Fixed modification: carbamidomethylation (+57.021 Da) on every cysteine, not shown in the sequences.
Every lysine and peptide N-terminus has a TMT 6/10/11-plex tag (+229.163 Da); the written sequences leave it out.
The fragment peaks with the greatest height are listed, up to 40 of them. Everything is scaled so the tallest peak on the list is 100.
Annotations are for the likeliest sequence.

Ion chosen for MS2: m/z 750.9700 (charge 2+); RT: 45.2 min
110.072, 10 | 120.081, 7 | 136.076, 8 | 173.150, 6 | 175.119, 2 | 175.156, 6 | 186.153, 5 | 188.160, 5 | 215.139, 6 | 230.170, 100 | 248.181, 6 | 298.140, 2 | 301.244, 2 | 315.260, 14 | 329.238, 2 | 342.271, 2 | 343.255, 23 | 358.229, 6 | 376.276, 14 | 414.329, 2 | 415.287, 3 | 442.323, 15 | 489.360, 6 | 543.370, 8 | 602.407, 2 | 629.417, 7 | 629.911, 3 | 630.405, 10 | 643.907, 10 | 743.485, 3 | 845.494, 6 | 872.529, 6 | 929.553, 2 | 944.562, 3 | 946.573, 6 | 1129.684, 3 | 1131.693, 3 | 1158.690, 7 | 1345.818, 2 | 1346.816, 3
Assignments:
| m/z | ion |
|---|---|
| 215.14 | y2 |
| 629.42 | y4 |
| 1158.69 | y9 |
| 343.26 | b1 |
| 442.32 | b2 |
| 543.37 | b3 |
| 630.41 | b4 |
| 743.49 | b5 |
| 872.53 | b6 |
| 929.55 | b7 |
| 643.91 | b8++ |
| 315.26 | a1 |
| 414.33 | a2 |
| 602.41 | a4 |
| 230.17 | cleaved tag |
Rank 1: IVTSLEGKPV (99%)
Modifications: only the fixed ones | Elemental formula: C63[13C]8H123N13[15N]2O19 | Calculated monoisotopic mass: 1499.9329 Da | Intensity explained: 64% | Backbone bonds with an ion: 8 of 9 | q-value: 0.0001 | Protein match: Cfl1 protein (cfl1l, Q7ZWD8) | Location: 154-163 | Protein's organism: Danio rerio | Measured neutral mass: 1499.925 Da | Order not shown by the fragments: P9-V10

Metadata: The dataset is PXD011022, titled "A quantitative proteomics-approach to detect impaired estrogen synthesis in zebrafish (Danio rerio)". The sample originates from Danio rerio. Tissue homogenized in urea/thiourea/CHAPS/TEAB; TCEP reduction, iodoacetamide alkylation, overnight trypsin digestion; TMT-6plex labelling and pooling; nanoLC gradient 5–95% acetonitrile, data-dependent acquisition on Q Exactive. Digestion was done with trypsin. The instrument in this experiment was Q Exactive.